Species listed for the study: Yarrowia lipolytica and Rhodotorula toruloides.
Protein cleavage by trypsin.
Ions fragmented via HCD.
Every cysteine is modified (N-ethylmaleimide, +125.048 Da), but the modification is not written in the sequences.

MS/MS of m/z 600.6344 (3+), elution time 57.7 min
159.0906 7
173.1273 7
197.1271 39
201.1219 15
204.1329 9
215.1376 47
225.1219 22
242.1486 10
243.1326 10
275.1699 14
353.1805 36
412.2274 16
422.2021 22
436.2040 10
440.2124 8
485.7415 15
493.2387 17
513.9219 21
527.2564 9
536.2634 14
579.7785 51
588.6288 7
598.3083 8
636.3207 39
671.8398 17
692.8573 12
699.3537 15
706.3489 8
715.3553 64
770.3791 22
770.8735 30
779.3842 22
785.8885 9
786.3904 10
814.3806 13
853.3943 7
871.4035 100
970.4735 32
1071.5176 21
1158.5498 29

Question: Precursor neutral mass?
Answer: 1798.881 Da, which is the difference m/z − 1.00728 multiplied by 3.

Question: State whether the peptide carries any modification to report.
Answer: The answer is no.

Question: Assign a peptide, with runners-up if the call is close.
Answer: ELQSALSTVGDTWHAGK
Match confidence: 0.99

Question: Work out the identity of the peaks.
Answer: 204.1329 -> y2 +GK; 275.1699 -> y3 +A; 412.2274 -> y4 +H; 598.3083 -> y5 +W; 699.3537 -> y6 +T; 814.3806 -> y7 +D; 871.4035 -> y8 +G; 436.2040 -> y8++; 970.4735 -> y9 +V; 485.7415 -> y9++; 1071.5176 -> y10 +T; 536.2634 -> y10++; 1158.5498 -> y11 +S; 579.7785 -> y11++; 636.3207 -> y12++ +L; 671.8398 -> y13++ +A; 715.3553 -> y14++ +S; 779.3842 -> y15++ +Q; 243.1326 -> b2 +EL; 853.3943 -> y8-H2O; 527.2564 -> y10-H2O++; 706.3489 -> y14-H2O++; 770.3791 -> y15-H2O++; 770.8735 -> y15-NH3++; 225.1219 -> b2-H2O; 353.1805 -> b3-H2O; 440.2124 -> b4-H2O; 215.1376 -> a2; 173.1273 -> int. LS-CO; 201.1219 -> int. LS; 242.1486 -> int. LQ; 159.0906 -> Imm-W